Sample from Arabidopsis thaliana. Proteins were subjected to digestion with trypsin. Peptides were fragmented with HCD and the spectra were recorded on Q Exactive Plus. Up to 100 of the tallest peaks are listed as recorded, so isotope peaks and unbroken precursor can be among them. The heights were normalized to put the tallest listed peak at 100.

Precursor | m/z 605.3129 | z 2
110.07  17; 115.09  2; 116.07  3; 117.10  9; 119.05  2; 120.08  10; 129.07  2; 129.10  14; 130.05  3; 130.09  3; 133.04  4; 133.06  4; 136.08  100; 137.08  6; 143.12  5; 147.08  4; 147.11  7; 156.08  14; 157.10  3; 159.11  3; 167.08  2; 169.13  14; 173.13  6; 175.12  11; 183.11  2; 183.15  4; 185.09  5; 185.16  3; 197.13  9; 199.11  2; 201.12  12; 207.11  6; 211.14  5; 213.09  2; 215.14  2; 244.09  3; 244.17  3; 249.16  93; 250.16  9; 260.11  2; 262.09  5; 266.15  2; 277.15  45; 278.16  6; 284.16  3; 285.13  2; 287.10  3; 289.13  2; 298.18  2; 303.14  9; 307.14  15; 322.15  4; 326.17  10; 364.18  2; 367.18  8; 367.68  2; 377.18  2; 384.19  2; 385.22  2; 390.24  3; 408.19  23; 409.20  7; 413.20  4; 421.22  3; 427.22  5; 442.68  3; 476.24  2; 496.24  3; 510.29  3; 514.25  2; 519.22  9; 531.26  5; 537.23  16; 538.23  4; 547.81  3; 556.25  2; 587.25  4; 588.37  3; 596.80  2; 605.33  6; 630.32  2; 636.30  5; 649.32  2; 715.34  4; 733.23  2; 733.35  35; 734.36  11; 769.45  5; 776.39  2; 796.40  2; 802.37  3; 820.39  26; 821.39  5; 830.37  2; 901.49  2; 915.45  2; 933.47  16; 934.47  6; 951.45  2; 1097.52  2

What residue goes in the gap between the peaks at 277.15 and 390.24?
Peak-to-peak difference 113.09; matches leucine or isoleucine (L/I), residue mass 113.08.

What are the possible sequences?
LYLSPVETC[Carbamidomethyl]K
Assignment confidence: secure

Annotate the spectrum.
{"129.10": "y1-H2O", "130.09": "y1-NH3", "133.04": "imm(C(cam))", "136.08": "imm(Y)", "137.08": "imm(Y) iso1", "147.11": "y1", "157.10": "int. SP-CO", "167.08": "int. SP-H2O", "169.13": "int. PV-CO", "173.13": "int. LS-CO", "183.11": "int. LS-H2O", "185.09": "int. SP", "197.13": "int. PV", "201.12": "int. LS", "249.16": "a2", "250.16": "a2 iso1", "262.09": "int. TC[Carbamidomethyl]", "266.15": "int. SPV-H2O", "277.15": "b2", "278.16": "b2 iso1", "284.16": "int. SPV", "289.13": "y2-H2O", "298.18": "int. LSP", "307.14": "y2", "326.17": "int. PVE", "364.18": "int. YLS", "367.18": "y6²⁺", "367.68": "y6²⁺ iso1", "390.24": "b3", "408.19": "y3", "409.20": "y3 iso1", "413.20": "int. SPVE", "427.22": "int. PVET", "519.22": "y4-H2O", "537.23": "y4", "538.23": "y4 iso1", "587.25": "int. PVETC[Carbamidomethyl]", "596.80": "precursor-NH3²⁺", "636.30": "y5", "715.34": "y6-H2O", "733.35": "y6", "734.36": "y6 iso1", "802.37": "y7-H2O", "820.39": "y7", "821.39": "y7 iso1", "915.45": "y8-H2O", "933.47": "y8", "934.47": "y8 iso1"}

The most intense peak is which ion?
The peak at m/z 136.08 belongs to imm(Y), i.e. the immonium ion of tyrosine.

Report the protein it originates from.
Proline-rich protein 3 (PRP3, Q9LZJ7), residues 255 to 264 (shared; other genes: 1).

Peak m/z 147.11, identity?
At m/z 147.11 the ion is y1, which denotes the last residue (K), charge 1+.